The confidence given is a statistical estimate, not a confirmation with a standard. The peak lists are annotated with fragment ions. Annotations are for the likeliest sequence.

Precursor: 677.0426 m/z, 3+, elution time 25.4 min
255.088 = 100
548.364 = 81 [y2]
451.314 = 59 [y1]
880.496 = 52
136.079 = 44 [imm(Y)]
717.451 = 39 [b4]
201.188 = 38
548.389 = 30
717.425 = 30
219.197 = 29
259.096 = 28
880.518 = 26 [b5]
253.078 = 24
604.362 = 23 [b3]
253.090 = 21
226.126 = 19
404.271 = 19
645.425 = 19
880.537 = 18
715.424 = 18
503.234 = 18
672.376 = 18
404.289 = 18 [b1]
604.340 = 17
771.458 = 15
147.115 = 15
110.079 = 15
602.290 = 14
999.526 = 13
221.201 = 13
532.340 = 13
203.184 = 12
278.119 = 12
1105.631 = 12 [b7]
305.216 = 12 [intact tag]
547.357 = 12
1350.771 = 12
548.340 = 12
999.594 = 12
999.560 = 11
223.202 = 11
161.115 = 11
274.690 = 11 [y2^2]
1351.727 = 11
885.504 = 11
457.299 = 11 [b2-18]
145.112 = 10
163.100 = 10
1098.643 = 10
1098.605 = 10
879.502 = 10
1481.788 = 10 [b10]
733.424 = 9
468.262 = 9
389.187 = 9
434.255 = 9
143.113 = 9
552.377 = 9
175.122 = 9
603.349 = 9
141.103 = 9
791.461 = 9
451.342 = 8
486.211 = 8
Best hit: (+304.21)-VAELYPQYNVPK(+304.21)
Estimated confidence: 99%
Lower-ranked matches: n/a
Formula: C81[13C]14H149N21[15N]2O25
Monoisotopic mass: 2028.1505 Da
Share of listed intensity explained: 28%
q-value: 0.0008

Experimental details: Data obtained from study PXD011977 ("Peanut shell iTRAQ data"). Sample origin: Arachis hypogaea. Sample details: run type: fraction series; material: shell; extract: high-pH reversed-phase peptide fraction; itraq channels: mixed treatment conditions. Digestion protease: trypsin. The mass spectrometer used for acquisition was TripleTOF 5600.